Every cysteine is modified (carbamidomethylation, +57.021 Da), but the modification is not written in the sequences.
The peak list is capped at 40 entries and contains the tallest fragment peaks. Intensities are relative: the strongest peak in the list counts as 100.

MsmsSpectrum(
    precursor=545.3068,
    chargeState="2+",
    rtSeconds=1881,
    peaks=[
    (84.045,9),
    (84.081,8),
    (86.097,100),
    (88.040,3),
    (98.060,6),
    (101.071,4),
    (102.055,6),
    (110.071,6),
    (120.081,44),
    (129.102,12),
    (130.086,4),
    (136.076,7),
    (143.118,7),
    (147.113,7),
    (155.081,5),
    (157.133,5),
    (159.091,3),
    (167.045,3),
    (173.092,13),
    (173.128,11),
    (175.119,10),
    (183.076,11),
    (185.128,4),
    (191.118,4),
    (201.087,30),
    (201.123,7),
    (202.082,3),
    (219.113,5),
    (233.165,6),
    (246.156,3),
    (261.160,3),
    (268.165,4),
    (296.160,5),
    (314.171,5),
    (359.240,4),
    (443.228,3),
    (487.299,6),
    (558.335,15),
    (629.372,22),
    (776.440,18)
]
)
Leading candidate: EAIFAAQLAR (prob. 99%)
Molecular formula: C49H80N14O14 | Calculated mass: 1088.5978 Da | Intensity explained: 78% | Protein: Thiazole synthase (thiG, B6EGV5) | Protein's organism: Aliivibrio salmonicida | Measured neutral mass: 1088.599 Da | Order taken from the database: E1-A2
Ions assigned: Imm-L/I at 86.097; Imm-F at 120.081; b2 at 201.087; y6 at 629.372; y7 at 776.440; y5 at 558.335; a2 at 173.092; b2-H2O at 183.076; y1 at 175.119; Imm-E-H2O at 84.045; y4 at 487.299; internal IF-CO at 233.165; a1 at 102.055; internal FA at 219.113; internal AI-CO at 157.133; b3-H2O at 296.160; b3 at 314.171; internal FA-CO at 191.118; Imm-Q at 101.071; y3 at 359.240; internal AI at 185.128; b4-H2O at 443.228; y2 at 246.156; internal IF at 261.160

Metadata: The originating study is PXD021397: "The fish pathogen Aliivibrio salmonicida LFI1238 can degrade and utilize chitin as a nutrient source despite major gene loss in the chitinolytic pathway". The biological material was derived from Aliivibrio salmonicida LFI1238. Sample conditions: strain: LFI1238; medium: minimal medium with 1% beta-chitin as sole carbon source; time: mid-exponential phase. Protease used: trypsin. For these measurements the instrument was Q Exactive and fragmentation was done by HCD.